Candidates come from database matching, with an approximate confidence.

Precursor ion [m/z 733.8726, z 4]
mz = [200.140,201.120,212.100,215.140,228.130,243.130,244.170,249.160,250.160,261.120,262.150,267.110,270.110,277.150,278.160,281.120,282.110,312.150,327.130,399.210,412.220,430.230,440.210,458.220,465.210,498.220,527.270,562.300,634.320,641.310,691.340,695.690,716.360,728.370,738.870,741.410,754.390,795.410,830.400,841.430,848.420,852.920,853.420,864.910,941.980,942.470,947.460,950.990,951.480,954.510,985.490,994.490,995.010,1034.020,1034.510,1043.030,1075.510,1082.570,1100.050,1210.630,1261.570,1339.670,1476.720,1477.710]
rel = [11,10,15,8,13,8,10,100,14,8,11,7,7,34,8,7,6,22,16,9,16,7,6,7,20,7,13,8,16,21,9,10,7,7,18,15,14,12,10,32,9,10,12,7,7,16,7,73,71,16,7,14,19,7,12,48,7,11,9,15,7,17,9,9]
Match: YLEGTGINPSPVDLHEQQLSLNQHSR (0.99)
Modified residues: none
Molecular formula: C126H198N38O43
Theoretical neutral mass: 2931.4475 Da
Precursor error: +4.7 ppm
Backbone bonds with an ion: 18 of 25
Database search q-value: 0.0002
Organism: Rattus norvegicus
Precursor neutral mass: 2931.461 Da
Termini: one end was not made by the enzyme
Order not fixed by the main ion series: Y1-L2, E3-I7, P11-V12, S25-R26
Interpreted peaks: 249.16 a2; 262.15 y2; 267.11 int HE; 277.15 b2; 312.15 y5-18^2; 399.21 y3; 412.22 y7-18^2; 527.27 y4; 562.30 int PVDLH; 634.32 y16^3; 641.31 y5; 691.34 int PVDLHE; 695.69 y18^3; 716.36 b7-18; 738.87 y12^2; 754.39 y6; 795.41 y13^2; 830.40 b8-18; 841.43 y7; 848.42 b8; 852.92 y14^2; 853.42 b16-17^2; 941.98 y16-18^2; 942.47 y16-17^2; 950.99 y16^2; 954.51 y8; 985.49 y17-18^2; 994.49 y17^2; 1034.02 y18-18^2; 1034.51 y18-17^2; 1043.03 y18^2; 1082.57 y9; 1100.05 y19^2; 1210.63 y10; 1339.67 y11; 1476.72 y12

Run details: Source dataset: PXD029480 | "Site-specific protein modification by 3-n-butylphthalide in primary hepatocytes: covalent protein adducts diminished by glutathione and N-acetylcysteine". The sample derives from Rattus norvegicus. Digestion enzyme: trypsin. The measurements were made on Q Exactive HF-X.